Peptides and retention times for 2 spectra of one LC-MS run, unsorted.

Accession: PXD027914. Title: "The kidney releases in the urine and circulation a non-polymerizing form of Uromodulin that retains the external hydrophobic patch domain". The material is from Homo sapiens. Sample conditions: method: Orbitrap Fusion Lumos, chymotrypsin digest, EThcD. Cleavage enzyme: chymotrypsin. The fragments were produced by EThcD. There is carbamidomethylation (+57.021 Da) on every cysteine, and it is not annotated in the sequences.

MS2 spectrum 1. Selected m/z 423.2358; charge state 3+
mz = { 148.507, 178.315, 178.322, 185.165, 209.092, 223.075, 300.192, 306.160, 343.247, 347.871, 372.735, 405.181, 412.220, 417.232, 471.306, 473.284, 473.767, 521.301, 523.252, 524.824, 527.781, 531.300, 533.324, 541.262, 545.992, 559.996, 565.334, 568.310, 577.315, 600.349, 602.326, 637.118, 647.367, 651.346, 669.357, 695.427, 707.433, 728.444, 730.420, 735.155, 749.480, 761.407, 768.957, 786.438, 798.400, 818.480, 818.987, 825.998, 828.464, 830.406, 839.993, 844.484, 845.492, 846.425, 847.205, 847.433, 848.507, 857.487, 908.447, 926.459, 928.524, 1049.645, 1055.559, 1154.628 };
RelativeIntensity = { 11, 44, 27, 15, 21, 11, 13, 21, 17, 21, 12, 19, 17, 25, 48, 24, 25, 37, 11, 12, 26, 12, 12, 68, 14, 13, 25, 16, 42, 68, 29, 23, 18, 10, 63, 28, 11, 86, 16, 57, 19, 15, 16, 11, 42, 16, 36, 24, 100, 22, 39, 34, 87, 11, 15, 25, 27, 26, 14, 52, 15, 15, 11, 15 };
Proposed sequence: EPPAEKEQKVL (99%)
Fragment annotation: {"z6": 728.444, "z5": 600.349, "c5": 541.262, "c6": 669.357, "c8": 926.459, "z4": 471.306, "c7": 798.400, "c10^2+": 577.315, "y9^2+": 521.301, "c9^2+": 527.781, "z7": 857.487, "p-18^3+": 417.232, "b2-18": 209.092, "y9^3+": 347.871, "c4": 412.220, "z3": 343.247, "z8": 928.524, "y6^2+": 372.735}
Eluted at 9.1 min

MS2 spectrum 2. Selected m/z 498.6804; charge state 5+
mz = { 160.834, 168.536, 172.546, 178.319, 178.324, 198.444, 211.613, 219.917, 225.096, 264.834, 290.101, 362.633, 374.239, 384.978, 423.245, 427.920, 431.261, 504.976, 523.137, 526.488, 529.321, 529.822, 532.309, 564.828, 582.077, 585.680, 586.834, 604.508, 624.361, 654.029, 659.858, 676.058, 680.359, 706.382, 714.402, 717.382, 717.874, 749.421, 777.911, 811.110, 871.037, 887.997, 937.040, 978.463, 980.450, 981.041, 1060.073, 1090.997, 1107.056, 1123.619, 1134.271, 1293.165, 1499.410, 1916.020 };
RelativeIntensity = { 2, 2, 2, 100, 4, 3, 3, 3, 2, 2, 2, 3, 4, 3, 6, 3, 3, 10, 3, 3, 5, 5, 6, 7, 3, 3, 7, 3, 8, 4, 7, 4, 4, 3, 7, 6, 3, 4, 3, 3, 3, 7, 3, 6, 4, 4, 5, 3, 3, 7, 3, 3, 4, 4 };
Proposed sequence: VEKGTQGKIVDLVKELDRDTVF (90%)
Fragment annotation: {"c14^3+": 504.976, "c19^3+": 714.402, "z11^2+": 659.858, "c11^2+": 586.834, "c8^2+": 423.245, "z8": 978.463, "c5": 532.309, "c7": 717.382, "c10^2+ isotope": 529.822, "c10^2+": 529.321, "c18^3+": 676.058, "c3": 374.239, "c16^3+": 585.680, "c4": 431.261, "z19^3+": 706.382}
Eluted at 98.0 min